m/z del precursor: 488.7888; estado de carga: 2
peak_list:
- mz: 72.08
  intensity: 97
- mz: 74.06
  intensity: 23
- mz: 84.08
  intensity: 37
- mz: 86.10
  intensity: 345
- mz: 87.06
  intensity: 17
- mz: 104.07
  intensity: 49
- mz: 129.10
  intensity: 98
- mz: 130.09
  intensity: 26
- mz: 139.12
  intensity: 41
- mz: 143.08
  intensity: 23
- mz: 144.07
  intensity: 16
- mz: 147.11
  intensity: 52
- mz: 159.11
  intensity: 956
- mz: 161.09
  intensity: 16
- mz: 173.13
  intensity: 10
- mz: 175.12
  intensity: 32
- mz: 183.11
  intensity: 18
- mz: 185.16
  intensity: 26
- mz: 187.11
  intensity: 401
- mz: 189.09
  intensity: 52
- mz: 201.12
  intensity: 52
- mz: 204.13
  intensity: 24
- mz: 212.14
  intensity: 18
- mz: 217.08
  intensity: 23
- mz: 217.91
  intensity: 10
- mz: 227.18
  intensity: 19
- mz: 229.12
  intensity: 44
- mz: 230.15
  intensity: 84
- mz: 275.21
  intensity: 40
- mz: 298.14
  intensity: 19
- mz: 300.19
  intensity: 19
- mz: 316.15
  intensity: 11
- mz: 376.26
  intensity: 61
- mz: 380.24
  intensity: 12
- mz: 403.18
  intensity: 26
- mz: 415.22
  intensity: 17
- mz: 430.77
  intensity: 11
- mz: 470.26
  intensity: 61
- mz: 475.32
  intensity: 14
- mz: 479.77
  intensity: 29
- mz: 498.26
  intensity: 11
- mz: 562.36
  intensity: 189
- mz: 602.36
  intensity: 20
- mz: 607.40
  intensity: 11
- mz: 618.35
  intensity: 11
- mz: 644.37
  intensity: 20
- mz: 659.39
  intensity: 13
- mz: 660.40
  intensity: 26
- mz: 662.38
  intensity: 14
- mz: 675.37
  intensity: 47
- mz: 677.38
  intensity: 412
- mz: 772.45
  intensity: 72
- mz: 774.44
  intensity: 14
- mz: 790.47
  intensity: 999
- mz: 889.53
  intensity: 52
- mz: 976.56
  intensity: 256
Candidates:
1. SVIDSVTKK (99%)
Monoisotopic mass: 975.5601 Da; Bonds covered: 8 of 8; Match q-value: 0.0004; Organism: Homo sapiens; Precursor neutral mass: 975.563 Da; Order not fixed by the main ion series: none
Marked peaks: 72.08 is immonium V; 74.06 is immonium T; 84.08 is immonium K-NH3; 86.10 is immonium L/I; 129.10 is y1-H2O; 130.09 is y1-NH3; 147.11 is y1; 159.11 is a2; 173.13 is int VT-CO; 183.11 is int VT-H2O; 187.11 is b2; 201.12 is int VT; 212.14 is int TK-H2O; 229.12 is int ID; 230.15 is int TK; 275.21 is y2; 298.14 is int IDS-H2O; 300.19 is b3; 316.15 is int IDS; 376.26 is y3; 403.18 is int DSVT; 415.22 is b4; 475.32 is y4; 562.36 is y5; 677.38 is y6; 772.45 is y7-H2O; 790.47 is y7; 889.53 is y8; 976.56 is p

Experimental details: Source species: Homo sapiens. The peptides were not produced by a protease digestion step. The instrument used was orbitrap.